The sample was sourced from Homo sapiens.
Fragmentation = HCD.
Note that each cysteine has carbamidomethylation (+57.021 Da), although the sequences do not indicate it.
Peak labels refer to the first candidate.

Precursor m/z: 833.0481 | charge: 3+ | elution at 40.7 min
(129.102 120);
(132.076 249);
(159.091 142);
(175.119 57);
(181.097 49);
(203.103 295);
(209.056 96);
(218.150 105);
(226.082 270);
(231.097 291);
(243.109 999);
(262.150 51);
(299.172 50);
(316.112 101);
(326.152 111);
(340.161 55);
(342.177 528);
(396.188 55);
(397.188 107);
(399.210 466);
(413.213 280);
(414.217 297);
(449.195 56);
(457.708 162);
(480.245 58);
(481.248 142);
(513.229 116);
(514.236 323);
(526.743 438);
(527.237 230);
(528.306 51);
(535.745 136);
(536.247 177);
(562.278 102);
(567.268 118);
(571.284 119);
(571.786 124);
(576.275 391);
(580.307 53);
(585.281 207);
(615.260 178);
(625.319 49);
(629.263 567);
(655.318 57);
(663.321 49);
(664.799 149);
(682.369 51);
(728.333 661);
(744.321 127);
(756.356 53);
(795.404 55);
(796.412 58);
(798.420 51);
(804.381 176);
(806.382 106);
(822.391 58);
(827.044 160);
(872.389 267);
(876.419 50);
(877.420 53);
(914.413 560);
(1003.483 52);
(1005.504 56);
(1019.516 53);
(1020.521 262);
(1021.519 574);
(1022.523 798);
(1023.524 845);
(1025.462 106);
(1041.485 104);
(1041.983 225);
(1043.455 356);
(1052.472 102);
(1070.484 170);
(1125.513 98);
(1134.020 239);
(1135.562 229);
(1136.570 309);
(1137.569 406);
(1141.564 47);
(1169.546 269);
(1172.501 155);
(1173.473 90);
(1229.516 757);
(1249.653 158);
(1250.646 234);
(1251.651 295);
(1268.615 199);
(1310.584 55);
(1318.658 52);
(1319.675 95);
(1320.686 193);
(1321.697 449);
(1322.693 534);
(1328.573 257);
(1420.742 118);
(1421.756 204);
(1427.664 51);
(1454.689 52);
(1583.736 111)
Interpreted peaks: 243.109 (GQG internal), 1229.516 (y10), 728.333 (y6), 629.263 (y5), 914.413 (y7), 399.210 (y3), 526.743 (b10-H2O²⁺), 576.275 (b11-H2O²⁺), 1043.455 (y8), 514.236 (y4), 203.103 (a2), 231.097 (b2), 1169.546 (b11), 872.389 (b8), 1328.573 (y11), 1134.020 (y20²⁺), 527.237 (b10-NH3²⁺), 1041.983 (y18²⁺ M+1), 585.281 (b11²⁺), 1268.615 (b12), 615.260 (y10²⁺), 536.247 (b10²⁺ M+1), 804.381 (y14-H2O²⁺), 1070.484 (b10), 457.708 (y7²⁺), 827.044 (precursor-H2O³⁺), 1172.501 (y9), 664.799 (y11²⁺), 159.091 (imm W), 535.745 (b10²⁺), 744.321 (b7), 513.229 (y8-H2O²⁺), 1583.736 (b15), 1041.485 (y18²⁺), 1052.472 (b10-H2O), 316.112 (GEE internal), 1125.513 (y20-NH3²⁺), 175.119 (y1), 449.195 (y7-NH3²⁺), 1310.584 (y11-H2O), 877.420 (y15²⁺), 756.356 (y20³⁺), 1454.689 (b14), 262.150 (y2), 1427.664 (y12), 663.321 (b13²⁺), 1141.564 (a11)
Leading candidate: TEGQGDRQPTVVGEEWVDDHSR
Match confidence: 99%
Formula: C103H157N33O40; Precursor mass error: -1.6 ppm; Backbone bonds with an ion: 16 of 21; Protein match: Cornulin (CRNN, Q9UBG3); Location: 427-448; Organism: Homo sapiens; Order not fixed by the main ion series: T1-E2, G3-Q4, G5-R7, P9-T10